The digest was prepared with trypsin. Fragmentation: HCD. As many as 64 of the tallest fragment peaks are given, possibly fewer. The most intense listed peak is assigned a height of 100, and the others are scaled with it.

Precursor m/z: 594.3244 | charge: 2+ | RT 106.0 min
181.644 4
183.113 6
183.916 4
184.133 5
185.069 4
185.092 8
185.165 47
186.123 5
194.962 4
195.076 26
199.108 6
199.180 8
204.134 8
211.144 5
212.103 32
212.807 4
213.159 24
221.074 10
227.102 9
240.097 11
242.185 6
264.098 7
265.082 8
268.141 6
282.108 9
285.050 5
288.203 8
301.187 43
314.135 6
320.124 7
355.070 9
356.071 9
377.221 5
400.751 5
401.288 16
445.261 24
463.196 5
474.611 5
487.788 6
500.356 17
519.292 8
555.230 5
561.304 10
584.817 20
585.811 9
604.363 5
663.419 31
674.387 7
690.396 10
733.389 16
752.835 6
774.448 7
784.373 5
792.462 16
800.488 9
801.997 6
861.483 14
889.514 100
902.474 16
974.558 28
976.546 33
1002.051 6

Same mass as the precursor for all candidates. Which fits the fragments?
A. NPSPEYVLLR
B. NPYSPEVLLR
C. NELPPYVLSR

NPSPEYVLLR, listed as A.

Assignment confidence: confident, 99%
Fragment annotation: 889.514 -> y7+, 185.165 -> int. VL-CO, 976.546 -> y8+, 212.103 -> b2+, 663.419 -> y5+, 195.076 -> b2-NH3+, 445.261 -> y7++, 213.159 -> int. VL, 500.356 -> y4+, 792.462 -> y6+, 401.288 -> y3+, 282.108 -> b3-NH3+, 585.811 -> prec-NH3++, 227.102 -> int. PE, 288.203 -> y2+, 185.092 -> int. PS, 774.448 -> y6-H2O+, 199.108 -> int. PE-CO, 314.135 -> int. SPE